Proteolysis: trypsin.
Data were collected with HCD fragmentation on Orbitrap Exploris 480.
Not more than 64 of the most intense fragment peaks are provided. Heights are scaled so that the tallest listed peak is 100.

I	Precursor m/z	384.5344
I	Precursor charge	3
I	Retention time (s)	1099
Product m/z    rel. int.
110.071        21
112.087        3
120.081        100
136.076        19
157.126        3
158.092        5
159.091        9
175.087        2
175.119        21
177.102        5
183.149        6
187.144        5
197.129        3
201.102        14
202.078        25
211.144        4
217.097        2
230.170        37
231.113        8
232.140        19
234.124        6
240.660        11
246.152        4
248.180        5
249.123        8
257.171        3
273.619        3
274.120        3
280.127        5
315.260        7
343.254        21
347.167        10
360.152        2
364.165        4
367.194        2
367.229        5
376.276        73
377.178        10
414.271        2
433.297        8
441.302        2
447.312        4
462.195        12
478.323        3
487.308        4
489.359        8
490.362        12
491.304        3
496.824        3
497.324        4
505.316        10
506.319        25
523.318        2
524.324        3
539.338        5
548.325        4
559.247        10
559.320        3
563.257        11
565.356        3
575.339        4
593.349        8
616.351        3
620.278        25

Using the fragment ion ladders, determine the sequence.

Charge 3+ and m/z 384.5344 put the neutral mass of the precursor at 1150.581 Da.

Beginning at water plus a proton (19.018), read the y ions from the C-terminus:
y1 175.119: +156.101 = R
y2 232.140: +57.021 = G
y3 347.167: +115.027 = D
y4 462.195: +115.028 = D
y5 559.247: +97.052 = P
Intact peptide (MH+) less the final y ion: 592.34 = a gap, left open

Stepping through the b ions from the N-terminus, beginning from a proton (1.007):
b1 343.254: +342.247 = L/I with the terminal +229.16
b2 506.319: +163.065 = Y
b3 593.349: +87.030 = S

The peptide assignment is [TMT6plex]-IYSPDDGR, for which the calculated mass is 1150.582 Da. Note that the steps do not separate L from I.

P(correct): 0.99
Assigned peaks: immonium R-NH3 = 112.087, immonium Y = 136.076, y1-NH3 = 158.092, y1 = 175.119, intact tag = 230.170, y2 = 232.140, y5(2+) = 280.127, a1 = 315.260, b1 = 343.254, y3 = 347.167, y4 = 462.195, a2 = 478.323, b2 = 506.319, y5 = 559.247, a3 = 565.356, b3-H2O = 575.339, b3 = 593.349